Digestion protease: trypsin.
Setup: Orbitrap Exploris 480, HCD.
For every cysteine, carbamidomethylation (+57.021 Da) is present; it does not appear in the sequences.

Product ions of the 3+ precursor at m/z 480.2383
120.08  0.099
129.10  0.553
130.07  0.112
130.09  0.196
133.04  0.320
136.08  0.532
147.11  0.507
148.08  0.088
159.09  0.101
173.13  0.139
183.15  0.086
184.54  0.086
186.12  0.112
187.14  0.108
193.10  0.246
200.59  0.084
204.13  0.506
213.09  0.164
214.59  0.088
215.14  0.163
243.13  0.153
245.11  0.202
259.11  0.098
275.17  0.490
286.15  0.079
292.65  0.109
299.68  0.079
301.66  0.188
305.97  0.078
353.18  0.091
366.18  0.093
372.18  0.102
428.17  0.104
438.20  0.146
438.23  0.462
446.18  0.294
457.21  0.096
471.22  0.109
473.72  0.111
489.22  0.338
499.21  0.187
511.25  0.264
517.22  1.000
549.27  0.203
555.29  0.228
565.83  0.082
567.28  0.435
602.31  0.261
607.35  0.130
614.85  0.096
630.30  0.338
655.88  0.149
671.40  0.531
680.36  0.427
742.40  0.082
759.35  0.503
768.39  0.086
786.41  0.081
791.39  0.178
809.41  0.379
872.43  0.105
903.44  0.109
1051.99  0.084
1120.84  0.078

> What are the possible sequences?
ERCAIELEYAGK
Estimated confidence: 0.99

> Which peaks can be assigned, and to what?
129.10	y1-H2O
130.09	y1-NH3
133.04	C(cam) immonium
136.08	Y immonium
147.11	y1
186.12	y2-H2O
204.13	y2
214.59	b3-H2O^2
215.14	int(IE-CO)
243.13	int(IE)
259.11	b4^2
275.17	y3
286.15	b2
372.18	int(ELE)
428.17	b3-H2O
438.23	y4
446.18	b3
489.22	a4
499.21	b4-H2O
517.22	b4
549.27	y5-H2O
567.28	y5
602.31	a5
630.30	b5
680.36	y6
759.35	b6
791.39	y7-H2O
809.41	y7
872.43	b7

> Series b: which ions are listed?
b2, b3, b4, b5, b6 and b7.

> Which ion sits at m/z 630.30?
It is b5 at m/z 630.30: the first 5 residues (ERCAI), charge 1+.

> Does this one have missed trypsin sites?
Number missed: 1, directly after R2.